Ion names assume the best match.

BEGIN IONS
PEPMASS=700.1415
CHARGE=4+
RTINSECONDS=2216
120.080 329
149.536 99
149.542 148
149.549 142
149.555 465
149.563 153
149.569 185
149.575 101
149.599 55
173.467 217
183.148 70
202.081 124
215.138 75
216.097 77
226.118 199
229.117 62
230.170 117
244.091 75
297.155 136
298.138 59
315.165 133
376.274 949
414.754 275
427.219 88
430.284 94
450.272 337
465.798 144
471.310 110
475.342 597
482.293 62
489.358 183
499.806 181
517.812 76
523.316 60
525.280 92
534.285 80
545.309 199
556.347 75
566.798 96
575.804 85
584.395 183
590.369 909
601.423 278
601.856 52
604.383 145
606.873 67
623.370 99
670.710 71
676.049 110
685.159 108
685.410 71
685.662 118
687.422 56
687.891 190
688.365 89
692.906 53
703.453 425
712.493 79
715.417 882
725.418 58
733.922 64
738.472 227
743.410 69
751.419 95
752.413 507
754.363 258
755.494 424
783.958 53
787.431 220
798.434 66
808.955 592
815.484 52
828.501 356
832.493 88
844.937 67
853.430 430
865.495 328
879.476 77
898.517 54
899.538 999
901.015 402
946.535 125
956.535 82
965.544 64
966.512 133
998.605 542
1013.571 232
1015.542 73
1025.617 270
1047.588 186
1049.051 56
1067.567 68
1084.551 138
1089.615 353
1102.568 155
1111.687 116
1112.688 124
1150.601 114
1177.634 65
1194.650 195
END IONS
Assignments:
y1	376.27
y2	489.36
y3	604.38
y4	751.42
y5	879.48
y7	1089.62
y7^2+	545.31
y8^2+	601.86
y10^2+	715.42
b4	754.36
b5	853.43
b6	966.51
b7	1067.57
y4-CH4SO	687.42
y5-CH4SO	815.48
y7-CH4SO	1025.62
b8-H2O	1150.60
ISN-H2O internal	297.16
ISN internal	315.17
Imm-F	120.08
cleaved tag	230.17
Suggested sequence: [+229.1629]-M[+15.9949]FTEVLTTISNIIPLQM[+15.9949]DLK[+229.1629] - 99%
Mods: a TMT 6/10/11-plex tag on the N-terminus, oxidation on M1, oxidation on M17 and a TMT 6/10/11-plex tag on K20
Chemical formula: C120[13C]8H215N25[15N]2O37S2
Theoretical neutral mass: 2796.5423 Da
Precursor mass error: -1.9 ppm
Intensity explained: 26%
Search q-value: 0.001
Organism: Chaetomium thermophilum
Measured neutral mass: 2796.537 Da
Residues the ladder does not order: M1-E4, T8-S10, N11-I12, P14-L15

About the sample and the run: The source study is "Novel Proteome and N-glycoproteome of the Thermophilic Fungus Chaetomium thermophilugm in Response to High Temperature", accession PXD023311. Organism(s): Thermochaetoides thermophila. The sample: strain: CGMCC 3.17990; material: mycelium; medium: CCM medium; time: 3 days growth; temperature: 30, 50 and 55 °C mixed in one TMT set; fraction: 12. Enzymatic digestion was performed using trypsin. Acquired on Q Exactive Plus with HCD.